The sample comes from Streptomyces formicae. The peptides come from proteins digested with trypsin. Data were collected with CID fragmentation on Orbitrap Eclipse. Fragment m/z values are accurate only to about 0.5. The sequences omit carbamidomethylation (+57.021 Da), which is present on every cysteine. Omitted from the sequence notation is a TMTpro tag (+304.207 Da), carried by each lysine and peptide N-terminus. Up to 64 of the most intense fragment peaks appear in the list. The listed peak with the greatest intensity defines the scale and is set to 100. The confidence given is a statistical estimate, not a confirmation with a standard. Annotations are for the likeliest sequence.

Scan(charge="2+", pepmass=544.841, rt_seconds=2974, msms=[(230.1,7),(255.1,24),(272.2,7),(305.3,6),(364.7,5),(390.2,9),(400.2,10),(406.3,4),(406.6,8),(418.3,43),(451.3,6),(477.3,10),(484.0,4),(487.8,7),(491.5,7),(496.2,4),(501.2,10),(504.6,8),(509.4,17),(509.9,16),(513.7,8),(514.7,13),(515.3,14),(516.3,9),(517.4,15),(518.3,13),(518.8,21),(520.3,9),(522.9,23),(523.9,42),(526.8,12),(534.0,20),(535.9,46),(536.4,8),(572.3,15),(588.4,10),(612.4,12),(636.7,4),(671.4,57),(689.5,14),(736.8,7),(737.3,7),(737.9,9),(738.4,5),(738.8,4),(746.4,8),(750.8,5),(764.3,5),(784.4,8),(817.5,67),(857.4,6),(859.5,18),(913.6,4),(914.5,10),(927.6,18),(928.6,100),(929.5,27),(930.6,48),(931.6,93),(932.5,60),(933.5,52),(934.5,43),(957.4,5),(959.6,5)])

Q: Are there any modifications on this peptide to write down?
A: No modification to report.

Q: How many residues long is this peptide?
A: Residues: 8.

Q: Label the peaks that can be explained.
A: 272.2 is y2, 390.2 is a1, 400.2 is y4, 418.3 is b1, 501.2 is y5, 517.4 is b2, 535.9 is precursor-H2O^2, 572.3 is y6, 588.4 is b3, 671.4 is y7, 689.5 is b4, 746.4 is b5, 817.5 is b6, 914.5 is b7

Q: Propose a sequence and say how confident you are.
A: IVATGAPR
P(correct): 0.99
Alternative assignments: -

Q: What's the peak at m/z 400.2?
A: m/z 400.2 is y4: the last 4 residues (GAPR), charge 1+.